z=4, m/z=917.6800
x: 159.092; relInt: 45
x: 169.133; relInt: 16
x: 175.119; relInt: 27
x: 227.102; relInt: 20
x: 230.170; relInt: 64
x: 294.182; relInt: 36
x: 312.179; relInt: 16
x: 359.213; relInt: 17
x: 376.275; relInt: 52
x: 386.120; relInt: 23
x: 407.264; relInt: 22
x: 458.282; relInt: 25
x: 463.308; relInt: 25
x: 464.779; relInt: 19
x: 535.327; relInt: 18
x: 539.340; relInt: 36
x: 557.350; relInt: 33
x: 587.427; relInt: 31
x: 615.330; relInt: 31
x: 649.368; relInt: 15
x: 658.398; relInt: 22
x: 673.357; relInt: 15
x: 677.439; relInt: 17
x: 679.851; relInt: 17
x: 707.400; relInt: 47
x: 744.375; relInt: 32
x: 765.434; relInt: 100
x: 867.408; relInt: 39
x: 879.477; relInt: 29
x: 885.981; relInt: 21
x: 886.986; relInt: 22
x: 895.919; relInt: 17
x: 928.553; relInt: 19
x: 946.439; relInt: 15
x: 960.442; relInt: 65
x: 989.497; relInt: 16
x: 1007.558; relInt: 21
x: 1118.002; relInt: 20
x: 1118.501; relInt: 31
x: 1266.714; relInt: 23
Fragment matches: -
ID: unidentified
Neutral mass: 3666.691 Da

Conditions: The biological source of the sample is Homo sapiens. Recorded for this sample: run type: fraction series; material: synovial tissue; mixed groups: rheumatoid arthritis pools and osteoarthritis pools; extract: high pH reversed-phase peptide fraction. Enzymatic digestion was performed using trypsin. Spectra from Q Exactive, fragmentation method HCD.